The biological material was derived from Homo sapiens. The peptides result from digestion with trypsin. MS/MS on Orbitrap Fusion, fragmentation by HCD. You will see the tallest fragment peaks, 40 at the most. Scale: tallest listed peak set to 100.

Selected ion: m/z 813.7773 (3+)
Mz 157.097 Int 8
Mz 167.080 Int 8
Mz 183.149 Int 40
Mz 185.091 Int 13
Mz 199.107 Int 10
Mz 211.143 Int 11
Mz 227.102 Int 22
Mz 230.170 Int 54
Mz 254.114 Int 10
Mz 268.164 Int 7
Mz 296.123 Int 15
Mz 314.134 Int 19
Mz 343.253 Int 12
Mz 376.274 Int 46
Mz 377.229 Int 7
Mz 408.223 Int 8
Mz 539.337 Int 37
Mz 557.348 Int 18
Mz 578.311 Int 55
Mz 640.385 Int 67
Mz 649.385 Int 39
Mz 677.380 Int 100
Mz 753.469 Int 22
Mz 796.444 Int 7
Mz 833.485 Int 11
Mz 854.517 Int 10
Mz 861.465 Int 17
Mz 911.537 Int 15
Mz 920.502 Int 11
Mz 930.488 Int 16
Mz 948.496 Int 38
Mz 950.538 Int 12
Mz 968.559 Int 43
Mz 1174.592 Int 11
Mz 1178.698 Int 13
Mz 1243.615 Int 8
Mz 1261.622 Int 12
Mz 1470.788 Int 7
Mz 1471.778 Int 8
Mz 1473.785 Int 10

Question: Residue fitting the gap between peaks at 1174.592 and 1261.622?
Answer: A residue mass of 87.032, that of serine (S), matches the observed gap of 87.030.

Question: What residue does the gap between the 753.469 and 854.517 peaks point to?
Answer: Difference 101.048, in line with threonine (T) (residue mass 101.048).

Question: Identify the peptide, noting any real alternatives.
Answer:
1) (tmt)-FSNVPSSPESPIGGTITYK(tmt): confident, 99%

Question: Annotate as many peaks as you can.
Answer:
m/z 376.27: y1 +K(tmt)
m/z 539.34: y2 +Y
m/z 640.39: y3 +T
m/z 753.47: y4 +I
m/z 854.52: y5 +T
m/z 911.54: y6 +G
m/z 968.56: y7 +G
m/z 1178.70: y9 +PI
m/z 578.31: b3 +(tmt)-FSN
m/z 677.38: b4 +V
m/z 861.47: b6 +PS
m/z 948.50: b7 +S
m/z 1174.59: b9 +PE
m/z 1261.62: b10 +S
m/z 930.49: b7-18
m/z 1243.62: b10-18
m/z 649.39: a4
m/z 920.50: a7
m/z 157.10: int(PS-28)
m/z 167.08: int(PS-18)
m/z 183.15: int(PI-28)
m/z 185.09: int(PS)
m/z 199.11: int(PE-28)
m/z 211.14: int(PI)
m/z 227.10: int(PE)
m/z 268.16: int(PIG)
m/z 296.12: int(SPE-18)
m/z 314.13: int(SPE)
m/z 230.17: intact tag

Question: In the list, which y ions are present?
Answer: y1, y2, y3, y4, y5, y6, y7 and y9.

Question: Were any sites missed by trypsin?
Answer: The peptide contains none.

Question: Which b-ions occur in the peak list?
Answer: b3, b4, b6, b7, b9 and b10.

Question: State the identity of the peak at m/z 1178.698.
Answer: m/z 1178.698 represents y9, namely the last 9 residues (PIGGTITYK), charge 1+.